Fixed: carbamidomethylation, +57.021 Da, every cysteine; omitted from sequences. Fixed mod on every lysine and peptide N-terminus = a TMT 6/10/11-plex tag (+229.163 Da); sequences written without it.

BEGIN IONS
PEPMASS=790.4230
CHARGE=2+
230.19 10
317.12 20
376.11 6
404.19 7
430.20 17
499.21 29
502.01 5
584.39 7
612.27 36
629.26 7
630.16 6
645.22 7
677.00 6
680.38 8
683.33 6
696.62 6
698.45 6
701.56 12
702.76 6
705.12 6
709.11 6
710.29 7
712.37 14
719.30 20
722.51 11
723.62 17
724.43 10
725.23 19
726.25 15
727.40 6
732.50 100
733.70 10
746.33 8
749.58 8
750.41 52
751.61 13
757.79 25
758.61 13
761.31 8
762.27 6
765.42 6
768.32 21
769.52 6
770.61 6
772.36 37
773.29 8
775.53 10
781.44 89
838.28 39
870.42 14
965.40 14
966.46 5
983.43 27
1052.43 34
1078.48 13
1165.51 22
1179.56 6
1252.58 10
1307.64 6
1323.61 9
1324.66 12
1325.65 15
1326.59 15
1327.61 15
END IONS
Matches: {"SLS(ph)LQPQLTQR": "firm"}
Mods: phosphorylation on S3
Molecular formula: C62[13C]4H116N18[15N]O23P
Theoretical neutral mass: 1578.8334 Da
Precursor error: -1.2 ppm
Matched intensity: 40%
Bonds covered: 7 of 10
From protein: Thromboxane A2 receptor (TBXA2R, P21731)
Protein's organism: Homo sapiens
Peak annotations: {"y3": 404.19, "y5": 645.22, "y7": 870.42, "y8": 983.43, "b1": 317.12, "b2": 430.20, "b4": 710.29, "b5": 838.28, "y6-NH3": 725.23, "y9-H3PO4": 1052.43, "y10-H3PO4": 1165.51, "b4-H3PO4": 612.27, "b8-H3PO4": 1078.48, "b9-H3PO4": 1179.56, "b10-H3PO4": 1307.64, "b3-H3PO4 or y4-H2O": 499.21, "b7-H3PO4 or y8-H2O": 965.40, "prec-H2O++": 781.44}

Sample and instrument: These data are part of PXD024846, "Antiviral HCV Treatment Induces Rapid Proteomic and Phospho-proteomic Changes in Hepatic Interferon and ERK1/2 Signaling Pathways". The sample was sourced from Homo sapiens. Sample details: material: liver biopsy; clinical group: chronic hepatitis C virus infection; treatment: before and after direct-acting antiviral therapy mixed in TMT plex. The data come from Orbitrap Fusion. Fragment m/z values are accurate only to about 0.5.